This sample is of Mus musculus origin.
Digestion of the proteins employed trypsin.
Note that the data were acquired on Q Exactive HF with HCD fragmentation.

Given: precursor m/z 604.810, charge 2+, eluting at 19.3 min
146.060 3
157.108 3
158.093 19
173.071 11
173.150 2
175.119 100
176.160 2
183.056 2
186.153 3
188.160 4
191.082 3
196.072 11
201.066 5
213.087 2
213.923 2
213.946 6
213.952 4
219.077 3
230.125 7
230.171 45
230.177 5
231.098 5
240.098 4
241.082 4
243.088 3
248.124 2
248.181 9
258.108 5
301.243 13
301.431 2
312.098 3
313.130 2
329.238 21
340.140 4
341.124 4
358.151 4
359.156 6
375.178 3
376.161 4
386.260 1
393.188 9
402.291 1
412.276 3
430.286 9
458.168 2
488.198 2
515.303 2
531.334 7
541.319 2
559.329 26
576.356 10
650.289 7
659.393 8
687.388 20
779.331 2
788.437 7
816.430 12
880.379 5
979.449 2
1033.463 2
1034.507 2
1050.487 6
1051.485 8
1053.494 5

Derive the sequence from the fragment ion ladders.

The precursor at m/z 604.810, charge 2+, has a neutral mass of 1207.605 Da.

We read the y series from the C-terminus, starting from water plus a proton (19.018):
y1 175.119: +156.101 = R
y? 393.188: +218.069 = possibly A + M(+15.99), or M + S
y? 650.289: +257.101 = possibly A + W, or C(+57.02) + P, or E + Q
y? 779.331: +129.042 = E
y? 880.379: +101.048 = T
Whole peptide (MH+) minus the last y ion: 328.23 = V with the terminal +229.16

b ions, from the N-terminus, starting at a proton (1.007):
b1 329.238: +328.231 = V with the terminal +229.16
b2 430.286: +101.048 = T
b3 559.329: +129.043 = E
b4 687.388: +128.059 = Q
b5 816.430: +129.042 = E
b? 1034.507: +218.077 = possibly A + M(+15.99), or M + S
From: last b ion; to: whole peptide (MH+ - H2O); difference: 156.10 = R

Putting the steps together: (tmt)-VTEQE<218.077>R. This is not a full sequence.

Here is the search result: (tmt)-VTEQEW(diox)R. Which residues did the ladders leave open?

W(diox) weighs 218.069, for the gap of 218.077.
Calculated mass 1207.604 Da; observed 1207.605 Da.

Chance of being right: 90%
Interpreted peaks:
y1-18	157.108
y1-17	158.093
y1	175.119
int(TE-18)	213.087
intact tag	230.171
int(TE)	231.098
int(EQ-18)	240.098
int(EQ)	258.108
a1	301.243
b1	329.238
int(TEQ)	359.156
y2-18	375.178
y2-17	376.161
y2	393.188
a2	402.291
b2-18	412.276
b2	430.286
int(TEQE)	488.198
a3	531.334
b3-18	541.319
b3	559.329
y4	650.289
a4	659.393
b4	687.388
y5	779.331
a5	788.437
b5	816.430
y6	880.379
b6	1034.507